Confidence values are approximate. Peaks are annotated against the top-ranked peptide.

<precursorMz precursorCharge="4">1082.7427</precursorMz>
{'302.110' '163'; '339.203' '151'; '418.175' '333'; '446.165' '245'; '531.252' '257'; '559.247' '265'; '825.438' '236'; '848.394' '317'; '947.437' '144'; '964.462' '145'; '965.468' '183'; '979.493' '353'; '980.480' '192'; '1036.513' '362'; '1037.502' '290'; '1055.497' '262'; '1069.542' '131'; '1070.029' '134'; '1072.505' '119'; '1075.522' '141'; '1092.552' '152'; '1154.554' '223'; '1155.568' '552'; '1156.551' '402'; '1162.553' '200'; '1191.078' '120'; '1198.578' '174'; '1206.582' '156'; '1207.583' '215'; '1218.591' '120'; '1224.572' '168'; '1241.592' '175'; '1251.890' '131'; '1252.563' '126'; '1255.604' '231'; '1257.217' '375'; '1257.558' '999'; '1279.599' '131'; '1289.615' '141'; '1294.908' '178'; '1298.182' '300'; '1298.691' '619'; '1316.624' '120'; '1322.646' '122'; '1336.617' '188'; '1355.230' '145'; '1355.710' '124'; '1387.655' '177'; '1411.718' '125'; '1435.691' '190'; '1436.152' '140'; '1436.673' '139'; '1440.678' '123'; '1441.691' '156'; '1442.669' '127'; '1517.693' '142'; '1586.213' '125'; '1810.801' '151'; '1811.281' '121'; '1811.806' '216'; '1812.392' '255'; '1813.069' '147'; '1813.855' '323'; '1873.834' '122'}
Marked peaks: {"y9": 1036.513, "y11": 1224.572, "y12": 1387.655, "y21^2+": 1155.568, "y22^2+": 1191.078, "y26^2+": 1435.691, "y34^3+": 1257.217, "b4": 446.165, "b5": 559.247, "a4": 418.175, "y34^3+ 13C": 1257.558}
What it could be:
1. GSDWLGDQDAIHYMTEQAPAAVVELENYGMPFSRTEDGK: 60%
2. other: 40%
Observed mass: 4326.942 Da

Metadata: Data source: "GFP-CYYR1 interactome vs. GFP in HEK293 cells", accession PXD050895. Sampled organism(s): Homo sapiens. The sample: strain: HEK293; material: cell lysate; extract: GFP-Trap affinity pull-down. The protease used was trypsin. Instrument and fragmentation method: Q Exactive HF-X, HCD.